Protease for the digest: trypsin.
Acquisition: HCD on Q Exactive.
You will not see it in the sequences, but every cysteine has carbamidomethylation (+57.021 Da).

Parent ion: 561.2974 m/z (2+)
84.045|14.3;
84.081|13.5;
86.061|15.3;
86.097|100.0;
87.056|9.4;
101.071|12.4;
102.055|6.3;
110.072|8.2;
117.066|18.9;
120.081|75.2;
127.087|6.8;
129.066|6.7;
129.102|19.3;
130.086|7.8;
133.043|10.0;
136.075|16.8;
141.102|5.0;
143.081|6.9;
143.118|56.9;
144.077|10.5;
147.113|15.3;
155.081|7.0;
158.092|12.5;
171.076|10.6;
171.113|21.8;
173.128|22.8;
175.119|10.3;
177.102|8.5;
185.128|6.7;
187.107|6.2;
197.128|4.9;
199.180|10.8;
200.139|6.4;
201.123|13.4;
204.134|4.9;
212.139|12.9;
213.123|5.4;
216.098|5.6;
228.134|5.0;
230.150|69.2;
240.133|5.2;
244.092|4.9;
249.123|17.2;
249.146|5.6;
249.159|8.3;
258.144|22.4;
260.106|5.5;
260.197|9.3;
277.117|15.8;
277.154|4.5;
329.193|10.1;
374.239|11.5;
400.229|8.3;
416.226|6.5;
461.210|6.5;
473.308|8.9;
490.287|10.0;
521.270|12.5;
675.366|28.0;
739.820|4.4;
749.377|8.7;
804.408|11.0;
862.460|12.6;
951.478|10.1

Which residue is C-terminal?
Lysine, i.e. K.

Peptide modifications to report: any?
No, there is none to report.

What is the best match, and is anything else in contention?
AVFESDVNLK
ID confidence: confident, 99%

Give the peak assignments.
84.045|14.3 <Imm-E-18>;
84.081|13.5 <Imm-K-17>;
86.061|15.3 <none>;
86.097|100.0 <Imm-L/I>;
87.056|9.4 <Imm-N>;
101.071|12.4 <none>;
102.055|6.3 <Imm-E>;
110.072|8.2 <none>;
117.066|18.9 <none>;
120.081|75.2 <Imm-F>;
127.087|6.8 <none>;
129.066|6.7 <none>;
129.102|19.3 <y1-18>;
130.086|7.8 <y1-17>;
133.043|10.0 <none>;
136.075|16.8 <none>;
141.102|5.0 <none>;
143.081|6.9 <none>;
143.118|56.9 <a2>;
144.077|10.5 <none>;
147.113|15.3 <y1>;
155.081|7.0 <none>;
158.092|12.5 <none>;
171.076|10.6 <none>;
171.113|21.8 <b2>;
173.128|22.8 <none>;
175.119|10.3 <none>;
177.102|8.5 <none>;
185.128|6.7 <none>;
187.107|6.2 <none>;
197.128|4.9 <none>;
199.180|10.8 <none>;
200.139|6.4 <none>;
201.123|13.4 <none>;
204.134|4.9 <none>;
212.139|12.9 <none>;
213.123|5.4 <none>;
216.098|5.6 <none>;
228.134|5.0 <none>;
230.150|69.2 <none>;
240.133|5.2 <none>;
244.092|4.9 <none>;
249.123|17.2 <none>;
249.146|5.6 <none>;
249.159|8.3 <none>;
258.144|22.4 <none>;
260.106|5.5 <none>;
260.197|9.3 <y2>;
277.117|15.8 <none>;
277.154|4.5 <none>;
329.193|10.1 <none>;
374.239|11.5 <y3>;
400.229|8.3 <none>;
416.226|6.5 <none>;
461.210|6.5 <none>;
473.308|8.9 <y4>;
490.287|10.0 <none>;
521.270|12.5 <none>;
675.366|28.0 <y6>;
739.820|4.4 <none>;
749.377|8.7 <none>;
804.408|11.0 <y7>;
862.460|12.6 <none>;
951.478|10.1 <y8>

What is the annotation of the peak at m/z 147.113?
The ion at m/z 147.113 is y1, corresponding to the last residue (K), charge 1+.

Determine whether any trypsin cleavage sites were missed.
Zero.